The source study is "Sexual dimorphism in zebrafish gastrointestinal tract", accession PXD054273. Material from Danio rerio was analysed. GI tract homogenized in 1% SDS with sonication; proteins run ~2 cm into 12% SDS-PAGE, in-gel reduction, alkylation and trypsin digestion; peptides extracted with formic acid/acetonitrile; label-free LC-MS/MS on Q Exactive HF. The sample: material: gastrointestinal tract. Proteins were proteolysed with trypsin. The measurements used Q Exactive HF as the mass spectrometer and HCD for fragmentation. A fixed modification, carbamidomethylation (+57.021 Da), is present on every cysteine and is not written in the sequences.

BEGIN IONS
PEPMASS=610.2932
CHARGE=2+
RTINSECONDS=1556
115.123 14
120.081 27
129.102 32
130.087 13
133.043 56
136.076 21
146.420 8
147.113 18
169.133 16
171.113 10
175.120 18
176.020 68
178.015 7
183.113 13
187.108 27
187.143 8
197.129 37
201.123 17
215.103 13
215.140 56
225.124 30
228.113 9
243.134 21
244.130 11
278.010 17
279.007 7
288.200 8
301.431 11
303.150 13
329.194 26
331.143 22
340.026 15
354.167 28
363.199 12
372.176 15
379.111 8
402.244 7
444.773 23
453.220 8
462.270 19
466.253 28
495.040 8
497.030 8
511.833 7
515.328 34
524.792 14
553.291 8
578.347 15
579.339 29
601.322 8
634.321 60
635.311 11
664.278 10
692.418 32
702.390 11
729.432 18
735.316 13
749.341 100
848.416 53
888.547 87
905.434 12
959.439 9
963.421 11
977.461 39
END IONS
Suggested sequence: ELEVDGDVTSR
Probability: 0.99
Competing matches: -
PTMs: none
Molecular formula: C49H82N14O22
Theoretical neutral mass: 1218.5728 Da
Explained intensity: 33%
Protein's organism: Danio rerio
Residues whose order the peaks leave open: E1-L2, G6-D7, T9-S10
Peak annotations: y1 (175.120), a2 (215.140), b2-H2O (225.124), b2 (243.134), b3-H2O (354.167), y3 (363.199), b3 (372.176), y4 (462.270), y6 (634.321), y7 (749.341), y8 (848.416), y9-H2O (959.439), y9 (977.461)
Likely interfering peptide: LGCPVIIHPGR [z=2] - b2 (171.113), y3 (329.194), b3 (331.143), y4 (466.253), y5 (579.339), y6 (692.418), y8 (888.547)